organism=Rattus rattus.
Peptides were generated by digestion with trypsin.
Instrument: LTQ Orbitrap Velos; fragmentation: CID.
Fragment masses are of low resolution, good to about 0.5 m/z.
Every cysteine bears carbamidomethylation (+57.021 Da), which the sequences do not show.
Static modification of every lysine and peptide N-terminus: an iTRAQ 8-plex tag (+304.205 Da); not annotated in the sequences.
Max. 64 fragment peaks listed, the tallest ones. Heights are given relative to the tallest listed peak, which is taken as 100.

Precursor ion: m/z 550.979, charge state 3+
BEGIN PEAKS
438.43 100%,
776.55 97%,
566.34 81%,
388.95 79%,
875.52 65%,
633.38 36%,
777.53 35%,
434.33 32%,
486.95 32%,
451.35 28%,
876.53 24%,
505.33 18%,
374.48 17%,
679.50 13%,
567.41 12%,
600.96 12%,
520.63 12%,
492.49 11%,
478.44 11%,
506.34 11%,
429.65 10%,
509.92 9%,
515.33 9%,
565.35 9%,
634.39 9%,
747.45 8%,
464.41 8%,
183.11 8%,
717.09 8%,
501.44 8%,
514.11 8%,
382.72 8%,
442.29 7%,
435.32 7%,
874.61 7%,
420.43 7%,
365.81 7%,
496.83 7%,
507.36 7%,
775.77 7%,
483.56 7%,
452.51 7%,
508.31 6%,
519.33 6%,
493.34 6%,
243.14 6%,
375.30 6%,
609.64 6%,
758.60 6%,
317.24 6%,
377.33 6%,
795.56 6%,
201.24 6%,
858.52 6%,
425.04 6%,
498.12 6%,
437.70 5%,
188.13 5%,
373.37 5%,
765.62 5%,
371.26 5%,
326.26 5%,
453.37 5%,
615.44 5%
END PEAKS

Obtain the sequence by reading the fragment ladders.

Neutral precursor mass: 1649.915 Da, from m/z 550.979 at charge 3+.

Series: y; read from: C-terminus; start: water plus a proton (19.018):
y1 451.35: +432.33 = K(+304.21)
y2 566.34: +114.99 = D
y3 679.50: +113.16 = L/I
y4 776.55: +97.05 = P
The last y ion falls 874.37 short of MH+, which corresponds to an unassigned stretch

b series from the N-terminal end, starting value H+ (1.007):
b1 434.33: +433.32 = E with the terminal +304.21
b2 505.33: +71.00 = A
b3 633.38: +128.05 = Q
b4 747.45: +114.07 = N
b5 875.52: +128.07 = Q

The peptide EAQNQPIDK is the match, with a theoretical mass of 1649.920 Da. Telling L from I takes more than these masses.

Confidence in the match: 99%
Interpreted peaks: {"374.48": "b4²⁺", "388.95": "y4²⁺", "434.33": "b1", "435.32": "b1+i", "438.43": "b5²⁺", "451.35": "y1", "452.51": "y1+i", "486.95": "b6²⁺", "505.33": "b2", "509.92": "y6²⁺", "566.34": "y2", "567.41": "y2+i", "600.96": "b8²⁺", "609.64": "y8²⁺", "615.44": "b3-H2O", "633.38": "b3", "634.39": "b3+i", "679.50": "y3", "747.45": "b4", "776.55": "y4", "777.53": "y4+i", "858.52": "b5-NH3", "875.52": "b5", "876.53": "b5+i"}